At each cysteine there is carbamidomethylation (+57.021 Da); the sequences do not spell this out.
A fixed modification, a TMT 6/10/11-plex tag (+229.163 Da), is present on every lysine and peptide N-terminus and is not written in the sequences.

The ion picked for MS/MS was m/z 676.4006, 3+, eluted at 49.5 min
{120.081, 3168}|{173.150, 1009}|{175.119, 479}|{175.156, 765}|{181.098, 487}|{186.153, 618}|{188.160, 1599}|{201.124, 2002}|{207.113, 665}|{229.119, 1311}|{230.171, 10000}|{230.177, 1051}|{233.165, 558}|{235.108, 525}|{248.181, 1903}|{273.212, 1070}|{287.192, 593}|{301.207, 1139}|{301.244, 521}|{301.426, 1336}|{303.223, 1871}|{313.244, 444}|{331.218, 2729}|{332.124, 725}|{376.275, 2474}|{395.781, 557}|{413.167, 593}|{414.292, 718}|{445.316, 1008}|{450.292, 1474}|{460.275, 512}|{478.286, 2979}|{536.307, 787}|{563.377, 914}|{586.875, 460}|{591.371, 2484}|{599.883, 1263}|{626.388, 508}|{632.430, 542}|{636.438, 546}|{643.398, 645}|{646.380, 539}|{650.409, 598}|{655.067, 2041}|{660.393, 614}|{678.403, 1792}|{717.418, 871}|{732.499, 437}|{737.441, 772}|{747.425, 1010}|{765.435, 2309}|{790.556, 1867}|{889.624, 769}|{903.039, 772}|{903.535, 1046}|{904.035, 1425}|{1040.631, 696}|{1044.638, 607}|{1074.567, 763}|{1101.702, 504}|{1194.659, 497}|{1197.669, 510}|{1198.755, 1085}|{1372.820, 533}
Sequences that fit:
- TFLSSPM[+15.9949]EVGKK (confidence 0.99)
Elemental formula: C83[13C]12H158N17[15N]3O25S | Calculated monoisotopic mass: 2026.1741 Da | Precursor mass error: +2.9 ppm | Share of listed intensity explained: 59% | Bonds covered: 8 of 11 | Taxon: Mus musculus | Precursor neutral mass: 2026.180 Da | Order not shown by the fragments: P6-E8, G10-K11
Peak assignments: y1+ at 376.28, y3+ at 790.56, y3++ at 395.78, y4+ at 889.62, y4++ at 445.32, b1+ at 331.22, b2+ at 478.29, b3+ at 591.37, b4+ at 678.40, b5+ at 765.44, y6-CH4SO+ at 1101.70, y7-CH4SO+ at 1198.76, y9-CH4SO+ at 1372.82, b2-H2O+ at 460.28, b4-H2O+ at 660.39, b5-H2O+ at 747.43, b8-CH4SO+ at 1074.57, a1+ at 303.22, a2+ at 450.29, a3+ at 563.38, a4+ at 650.41, a5+ at 737.44, p-CH4SO+++ at 655.07, internal EVGK at 643.40, immonium F at 120.08, tag ion at 230.17

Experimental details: Sample: Mus musculus. Conditions of this sample: run type: fraction series; material: hippocampus; time: 12 months of age; extract: RIPA-insoluble fraction (8 M urea, 2% SDS); tmt mix: wild type and N40K transgenic; fraction: 34. The protein sample was treated with trypsin for digestion. Precursors were fragmented using HCD; instrument: Q Exactive HF.